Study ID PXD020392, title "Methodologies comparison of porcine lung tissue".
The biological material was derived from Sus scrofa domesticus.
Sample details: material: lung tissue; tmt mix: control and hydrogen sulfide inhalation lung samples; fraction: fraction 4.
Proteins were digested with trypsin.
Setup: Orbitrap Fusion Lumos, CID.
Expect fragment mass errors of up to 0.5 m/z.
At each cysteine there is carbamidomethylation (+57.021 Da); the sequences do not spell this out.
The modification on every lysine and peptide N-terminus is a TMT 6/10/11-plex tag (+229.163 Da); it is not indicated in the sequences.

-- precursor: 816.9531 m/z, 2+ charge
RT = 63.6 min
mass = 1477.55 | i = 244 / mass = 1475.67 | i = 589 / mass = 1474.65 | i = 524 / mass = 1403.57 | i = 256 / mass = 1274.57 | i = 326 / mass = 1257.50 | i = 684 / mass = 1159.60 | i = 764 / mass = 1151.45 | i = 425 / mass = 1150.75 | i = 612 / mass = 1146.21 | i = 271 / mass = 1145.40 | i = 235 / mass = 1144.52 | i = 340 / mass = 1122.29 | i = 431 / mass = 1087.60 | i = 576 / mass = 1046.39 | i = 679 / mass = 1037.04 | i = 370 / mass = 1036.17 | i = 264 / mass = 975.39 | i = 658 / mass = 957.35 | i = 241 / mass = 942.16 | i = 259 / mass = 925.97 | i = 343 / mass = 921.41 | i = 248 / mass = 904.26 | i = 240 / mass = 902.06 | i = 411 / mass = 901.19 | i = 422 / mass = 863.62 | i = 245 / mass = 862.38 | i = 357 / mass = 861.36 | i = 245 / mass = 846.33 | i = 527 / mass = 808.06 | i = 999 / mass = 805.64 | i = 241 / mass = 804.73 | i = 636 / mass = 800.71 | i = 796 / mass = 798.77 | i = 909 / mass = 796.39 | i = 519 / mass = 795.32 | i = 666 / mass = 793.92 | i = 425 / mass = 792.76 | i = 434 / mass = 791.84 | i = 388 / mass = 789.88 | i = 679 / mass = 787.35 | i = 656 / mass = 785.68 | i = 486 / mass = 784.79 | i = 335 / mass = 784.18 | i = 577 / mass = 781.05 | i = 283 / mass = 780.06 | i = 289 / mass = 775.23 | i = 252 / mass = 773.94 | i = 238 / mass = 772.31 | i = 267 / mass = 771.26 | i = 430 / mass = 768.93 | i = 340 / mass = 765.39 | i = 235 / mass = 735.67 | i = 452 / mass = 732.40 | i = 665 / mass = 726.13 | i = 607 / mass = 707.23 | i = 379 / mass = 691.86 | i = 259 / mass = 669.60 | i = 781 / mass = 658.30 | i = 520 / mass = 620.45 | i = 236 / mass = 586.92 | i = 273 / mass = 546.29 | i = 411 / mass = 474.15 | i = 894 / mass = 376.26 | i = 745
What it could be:
#1 EDLAENWGIK (very strong)
Elemental formula: C68[13C]8H119N15[15N]2O22; Explained intensity: 36%; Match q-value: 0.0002; Source protein: Chitobiosyldiphosphodolichol beta-mannosyltransferase (ALG1, F1RKX2); Location: 205-214; Neutral mass: 1631.892 Da; Order not fixed by the main ion series: none
Assignments: [(376.26, "y_1+"), (546.29, "y_3+"), (732.40, "y_4+"), (846.33, "y_5+"), (975.39, "y_6+"), (1046.39, "y_7+"), (1159.60, "y_8+"), (1274.57, "y_9+"), (474.15, "b_2+"), (658.30, "b_4+"), (787.35, "b_5+"), (901.19, "b_6+"), (1087.60, "b_7+"), (1144.52, "b_8+"), (1257.50, "b_9+"), (957.35, "y_6-H2O+"), (808.06, "prec-H2O++"), (1145.40, "b_8+ isotope")]